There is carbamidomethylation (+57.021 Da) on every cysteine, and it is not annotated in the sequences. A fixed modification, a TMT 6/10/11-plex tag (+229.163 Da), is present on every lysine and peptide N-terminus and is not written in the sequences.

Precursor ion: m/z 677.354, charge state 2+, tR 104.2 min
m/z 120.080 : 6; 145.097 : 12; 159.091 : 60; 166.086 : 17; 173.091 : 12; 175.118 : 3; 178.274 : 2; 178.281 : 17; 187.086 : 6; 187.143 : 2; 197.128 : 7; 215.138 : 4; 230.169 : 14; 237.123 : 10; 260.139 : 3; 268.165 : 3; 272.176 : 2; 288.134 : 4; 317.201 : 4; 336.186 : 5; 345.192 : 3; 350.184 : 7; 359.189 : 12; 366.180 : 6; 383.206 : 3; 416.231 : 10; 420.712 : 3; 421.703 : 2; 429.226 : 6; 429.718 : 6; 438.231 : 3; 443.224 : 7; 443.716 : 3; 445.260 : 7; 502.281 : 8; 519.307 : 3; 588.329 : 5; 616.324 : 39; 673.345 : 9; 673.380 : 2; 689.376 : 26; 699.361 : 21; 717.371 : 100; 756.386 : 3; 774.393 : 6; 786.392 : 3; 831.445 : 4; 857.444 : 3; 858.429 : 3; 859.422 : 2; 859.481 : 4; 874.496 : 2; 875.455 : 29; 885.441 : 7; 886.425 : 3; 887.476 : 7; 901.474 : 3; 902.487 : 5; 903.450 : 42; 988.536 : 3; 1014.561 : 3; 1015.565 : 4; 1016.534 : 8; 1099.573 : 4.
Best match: SQGNTWLTAF
Est. probability: 99%
Theoretical neutral mass: 1352.6928 Da; Matched intensity: 72%; Neutral mass: 1352.693 Da; Order not fixed by the main ion series: none
Peak labels:
mz,ion
120.080,F immonium
145.097,TA-CO internal
159.091,W immonium
166.086,y1
173.091,TA internal
187.143,LT-CO internal
197.128,LT-H2O internal
215.138,LT internal
230.169,whole tag
237.123,y2
260.139,TW-CO internal
288.134,TW internal
317.201,b1
445.260,b2
502.281,b3
588.329,a4
616.324,b4
689.376,a5
699.361,b5-H2O
717.371,b5
875.455,a6
885.441,b6-H2O
886.425,b6-NH3
903.450,b6
988.536,a7
1016.534,b7
1099.573,b8-H2O

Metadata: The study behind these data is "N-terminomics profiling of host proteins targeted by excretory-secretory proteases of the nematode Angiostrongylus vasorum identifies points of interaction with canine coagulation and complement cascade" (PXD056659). Organisms in this study: Canis lupus familiaris and Angiostrongylus vasorum. Sample details: material: serum; health: healthy; tmt channels: Angiostrongylus vasorum ESP-treated and PBS control, 5 dogs each; extract: post-polymer N-terminal peptides (TAILS). For digestion, trypsin was used. Instrument: Orbitrap Fusion Lumos; fragmentation: HCD.